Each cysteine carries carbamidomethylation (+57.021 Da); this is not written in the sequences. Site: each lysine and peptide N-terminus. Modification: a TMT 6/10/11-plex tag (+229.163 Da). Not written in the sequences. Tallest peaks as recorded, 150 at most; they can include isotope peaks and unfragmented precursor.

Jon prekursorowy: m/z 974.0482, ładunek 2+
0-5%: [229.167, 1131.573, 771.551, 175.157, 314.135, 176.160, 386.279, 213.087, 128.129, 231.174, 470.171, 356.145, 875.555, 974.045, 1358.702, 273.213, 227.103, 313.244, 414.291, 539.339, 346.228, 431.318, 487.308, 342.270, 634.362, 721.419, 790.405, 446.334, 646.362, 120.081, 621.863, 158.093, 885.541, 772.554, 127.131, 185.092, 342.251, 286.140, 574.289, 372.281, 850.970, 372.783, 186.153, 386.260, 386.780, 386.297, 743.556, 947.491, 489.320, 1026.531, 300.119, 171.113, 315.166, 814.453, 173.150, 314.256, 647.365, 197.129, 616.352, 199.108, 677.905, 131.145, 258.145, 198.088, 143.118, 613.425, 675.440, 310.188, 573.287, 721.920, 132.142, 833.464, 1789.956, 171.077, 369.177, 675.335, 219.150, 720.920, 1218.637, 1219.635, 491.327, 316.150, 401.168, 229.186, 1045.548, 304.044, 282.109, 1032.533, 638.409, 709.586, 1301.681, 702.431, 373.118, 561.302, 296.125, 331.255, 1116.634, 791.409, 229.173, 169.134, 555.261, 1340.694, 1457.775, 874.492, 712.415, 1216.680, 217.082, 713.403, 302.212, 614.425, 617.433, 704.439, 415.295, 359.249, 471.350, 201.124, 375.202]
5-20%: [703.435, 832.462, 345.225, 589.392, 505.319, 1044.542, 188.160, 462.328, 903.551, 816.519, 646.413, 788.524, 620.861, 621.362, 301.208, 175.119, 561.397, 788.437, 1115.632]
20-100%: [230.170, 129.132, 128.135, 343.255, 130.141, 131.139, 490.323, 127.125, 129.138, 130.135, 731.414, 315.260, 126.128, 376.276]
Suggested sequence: IFVGGLSPDTPEEK
Confidence: confident
Competing matches: none
Modifications: only the fixed ones
Formula: C83[13C]8H145N17[15N]2O27
Calculated monoisotopic mass: 1946.0766 Da
Mass error: +2.7 ppm
Intensity explained: 82%
From protein: Heterogeneous nuclear ribonucleoprotein D0 (Hnrnpd, Q60668)
Residues: 184-197
Taxon: Mus musculus
Neutral mass: 1946.082 Da
Order not fixed by the main ion series: none
Assigned peaks:
m/z 120.081: immonium F
m/z 126.128: reporter
m/z 127.125: reporter
m/z 127.131: reporter
m/z 128.129: reporter
m/z 128.135: reporter
m/z 129.132: reporter
m/z 129.138: reporter
m/z 130.135: reporter
m/z 130.141: reporter
m/z 131.139: reporter
m/z 131.145: reporter
m/z 132.142: reporter iso1
m/z 143.118: GL-28 internal
m/z 171.113: GL internal
m/z 185.092: SP internal
m/z 199.108: TP internal
m/z 201.124: LS internal
m/z 213.087: PD internal
m/z 217.082: DT internal
m/z 227.103: PE internal
m/z 230.170: tag ion
m/z 231.174: tag ion iso1
m/z 258.145: GLS internal
m/z 282.109: SPD-18 internal
m/z 296.125: PDT-18 internal
m/z 300.119: SPD internal
m/z 314.135: PDT internal
m/z 315.166: GGLS internal
m/z 315.260: a1
m/z 343.255: b1
m/z 356.145: PEE internal
m/z 359.249: y1-17
m/z 376.276: y1
m/z 401.168: SPDT internal
m/z 462.328: a2
m/z 487.308: y2-18
m/z 490.323: b2
m/z 491.327: b2 iso1
m/z 505.319: y2
m/z 561.397: a3
m/z 589.392: b3
m/z 616.352: y3-18
m/z 634.362: y3
m/z 646.413: b4
m/z 675.440: a5
m/z 703.435: b5
m/z 704.439: b5 iso1
m/z 713.403: y4-18
m/z 731.414: y4
m/z 788.524: a6
m/z 814.453: y5-18
m/z 816.519: b6
m/z 832.462: y5
m/z 833.464: y5 iso1
m/z 875.555: a7
m/z 885.541: b7-18
m/z 903.551: b7
m/z 947.491: y6
m/z 974.045: parent^2+
m/z 1026.531: y7-18
m/z 1044.542: y7
m/z 1045.548: y7 iso1
m/z 1115.632: b9
m/z 1116.634: b9 iso1
m/z 1131.573: y8
m/z 1216.680: b10
m/z 1301.681: y10
m/z 1340.694: y11-18
m/z 1358.702: y11
m/z 1457.775: y12

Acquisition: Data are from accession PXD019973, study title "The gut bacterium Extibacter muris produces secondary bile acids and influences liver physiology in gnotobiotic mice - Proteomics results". Sample: Mus musculus. Sample details: material: liver. The enzyme used for digestion was trypsin. Instrument used: Q Exactive HF.